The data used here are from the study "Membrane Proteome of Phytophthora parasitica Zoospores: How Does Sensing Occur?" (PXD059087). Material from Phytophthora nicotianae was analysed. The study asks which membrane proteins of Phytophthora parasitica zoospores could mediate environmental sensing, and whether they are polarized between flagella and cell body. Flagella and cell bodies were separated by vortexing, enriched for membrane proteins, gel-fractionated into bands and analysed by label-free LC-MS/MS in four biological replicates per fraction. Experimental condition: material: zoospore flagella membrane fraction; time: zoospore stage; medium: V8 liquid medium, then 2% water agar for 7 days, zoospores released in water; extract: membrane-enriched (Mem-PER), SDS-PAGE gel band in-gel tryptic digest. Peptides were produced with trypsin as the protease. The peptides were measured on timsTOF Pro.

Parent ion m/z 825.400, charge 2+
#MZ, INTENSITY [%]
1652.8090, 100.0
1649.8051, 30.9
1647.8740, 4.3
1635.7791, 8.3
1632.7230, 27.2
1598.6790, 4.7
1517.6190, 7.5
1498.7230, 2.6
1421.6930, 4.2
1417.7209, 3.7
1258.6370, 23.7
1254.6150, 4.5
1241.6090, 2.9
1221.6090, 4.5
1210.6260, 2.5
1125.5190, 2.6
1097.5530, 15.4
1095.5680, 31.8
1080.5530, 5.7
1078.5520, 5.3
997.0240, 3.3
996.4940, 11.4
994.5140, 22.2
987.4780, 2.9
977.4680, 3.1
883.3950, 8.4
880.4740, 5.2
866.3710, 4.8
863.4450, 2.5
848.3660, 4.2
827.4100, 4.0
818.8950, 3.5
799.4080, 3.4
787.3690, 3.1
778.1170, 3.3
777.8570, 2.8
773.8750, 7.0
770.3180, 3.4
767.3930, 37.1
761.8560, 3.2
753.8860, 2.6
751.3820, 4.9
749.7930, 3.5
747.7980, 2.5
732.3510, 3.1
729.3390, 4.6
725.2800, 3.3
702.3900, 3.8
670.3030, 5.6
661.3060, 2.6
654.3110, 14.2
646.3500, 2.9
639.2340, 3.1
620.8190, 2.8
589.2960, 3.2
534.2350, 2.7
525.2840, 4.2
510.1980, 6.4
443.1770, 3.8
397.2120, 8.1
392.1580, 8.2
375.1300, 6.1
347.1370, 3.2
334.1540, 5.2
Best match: NNYYTNILEQYSK (confidence 99%)
PTMs: none
Molecular formula: C74H108N18O25
Monoisotopic mass: 1648.7733 Da
Matched intensity: 38%
Cleavages seen: 9 of 12
Protein: NADH dehydrogenase subunit 11 (nad11, A0A222AK80)
Fragment annotation: b3-NH3 at 375.1300 | b3 at 392.1580 | y3 at 397.2120 | y10-H2O 2+ at 620.8190 | b5-NH3 at 639.2340 | y5 at 654.3110 | y6 at 767.3930 | b6 at 770.3180 | y7-NH3 at 863.4450 | b7-NH3 at 866.3710 | y7 at 880.4740 | b7 at 883.3950 | y8 at 994.5140 | b8 at 996.4940 | y9-NH3 at 1078.5520 | y9 at 1095.5680 | b9 at 1125.5190 | y10-NH3 at 1241.6090 | y10 at 1258.6370 | y11 at 1421.6930